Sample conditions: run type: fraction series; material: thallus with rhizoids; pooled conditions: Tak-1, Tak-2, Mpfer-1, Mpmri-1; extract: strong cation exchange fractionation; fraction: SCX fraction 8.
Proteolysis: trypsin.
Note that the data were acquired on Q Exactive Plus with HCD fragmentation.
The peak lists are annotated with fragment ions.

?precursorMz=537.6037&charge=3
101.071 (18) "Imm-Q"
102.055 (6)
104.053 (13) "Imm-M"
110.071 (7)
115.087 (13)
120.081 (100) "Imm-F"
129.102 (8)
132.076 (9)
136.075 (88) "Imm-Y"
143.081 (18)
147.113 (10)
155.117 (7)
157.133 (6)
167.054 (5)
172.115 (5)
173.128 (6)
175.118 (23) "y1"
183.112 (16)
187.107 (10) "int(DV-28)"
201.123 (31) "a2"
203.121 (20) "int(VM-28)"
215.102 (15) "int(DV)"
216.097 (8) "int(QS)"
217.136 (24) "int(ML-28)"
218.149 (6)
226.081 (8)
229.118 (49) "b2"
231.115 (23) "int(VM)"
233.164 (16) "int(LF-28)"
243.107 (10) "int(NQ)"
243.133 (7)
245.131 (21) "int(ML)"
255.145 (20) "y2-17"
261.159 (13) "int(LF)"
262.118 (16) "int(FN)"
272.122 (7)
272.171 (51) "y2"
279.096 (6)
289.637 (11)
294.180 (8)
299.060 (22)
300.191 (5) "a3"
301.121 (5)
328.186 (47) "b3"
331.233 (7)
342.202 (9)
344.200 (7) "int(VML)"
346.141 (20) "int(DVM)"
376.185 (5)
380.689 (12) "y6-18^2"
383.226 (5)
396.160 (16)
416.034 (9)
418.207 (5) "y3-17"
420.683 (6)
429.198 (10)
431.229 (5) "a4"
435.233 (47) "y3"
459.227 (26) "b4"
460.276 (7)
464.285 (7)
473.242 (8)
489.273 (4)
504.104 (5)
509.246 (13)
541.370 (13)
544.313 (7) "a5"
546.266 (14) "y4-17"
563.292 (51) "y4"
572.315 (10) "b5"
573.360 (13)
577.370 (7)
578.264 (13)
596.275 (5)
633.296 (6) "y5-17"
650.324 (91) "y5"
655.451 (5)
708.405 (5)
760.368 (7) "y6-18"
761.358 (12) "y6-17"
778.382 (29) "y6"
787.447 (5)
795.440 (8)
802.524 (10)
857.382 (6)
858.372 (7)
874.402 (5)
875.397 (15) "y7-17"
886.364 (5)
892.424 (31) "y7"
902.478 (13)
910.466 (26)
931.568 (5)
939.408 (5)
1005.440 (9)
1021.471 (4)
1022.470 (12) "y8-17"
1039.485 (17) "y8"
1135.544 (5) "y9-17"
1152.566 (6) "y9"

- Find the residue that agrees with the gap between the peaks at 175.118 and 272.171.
  The distance between the peaks is 97.053, which fits the residue mass of proline (P), 97.053.

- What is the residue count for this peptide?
  13 residues in total.

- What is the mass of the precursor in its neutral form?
  Subtract 1.00728 from the m/z and multiply the result by 3: 1609.789 Da.

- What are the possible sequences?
  LDVMLFNQSQYPR
Posterior probability: 99%
Probably mixed in: HSGNISLDDVIEIAK, charge 3, m/z 537.62; its peaks: y1 at 147.11 | y2 at 218.15 | y3 at 331.23 | b4 at 396.16 | y4 at 460.28 | b5 at 509.25 | y5 at 573.36 | b6 at 596.28 | y8 at 902.48 | b9 at 939.41